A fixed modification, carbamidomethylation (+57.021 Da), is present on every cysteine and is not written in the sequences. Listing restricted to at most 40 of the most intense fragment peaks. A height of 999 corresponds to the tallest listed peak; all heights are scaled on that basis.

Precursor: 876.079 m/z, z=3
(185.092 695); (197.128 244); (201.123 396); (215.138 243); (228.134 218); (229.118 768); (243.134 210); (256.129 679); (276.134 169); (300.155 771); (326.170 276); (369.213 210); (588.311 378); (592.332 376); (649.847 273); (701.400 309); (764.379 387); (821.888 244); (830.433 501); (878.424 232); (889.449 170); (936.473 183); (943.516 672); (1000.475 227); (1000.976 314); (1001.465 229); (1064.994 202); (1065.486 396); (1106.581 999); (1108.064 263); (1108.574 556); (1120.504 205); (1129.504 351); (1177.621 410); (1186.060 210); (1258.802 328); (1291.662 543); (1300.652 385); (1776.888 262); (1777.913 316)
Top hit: [+42.0106]-AAALEEDEIDNDDYYSLLNVRR - 90%
Modified residues: acetylation on the N-terminus; Chemical formula: C112H172N30O43; Monoisotopic mass: 2625.2195 Da; Bond coverage: 10 of 21; From protein: DnaJ homolog subfamily C member 11 (dnajc11a, Q802X9); Location: 2-23; Species: Danio rerio; Order not shown by the fragments: A1-A2, D7-E8, N11-D12, Y14-R22
Fragment matches: {"b2": 185.092, "a3": 228.134, "b3": 256.129, "b4": 369.213, "y9++": 592.332, "y10++": 649.847, "y12++": 764.379, "y13++": 821.888, "y14++": 878.424, "y16++": 1000.475, "y16++ M+1": 1000.976, "y17++": 1064.994, "y17++ M+1": 1065.486, "y18-H2O++": 1120.504, "y18++": 1129.504, "y19++": 1186.060}
Probably mixed in: DAFQNAYLELGGLGER/2 at m/z 876.93, with y6 588.311, y8 830.433, y9 943.516, y10 1106.581, y11 1177.621, y12 1291.662

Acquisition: Sampled organism(s): Danio rerio. Experimental condition: material: whole brain homogenate. Digested with trypsin. MS/MS acquired on Q Exactive.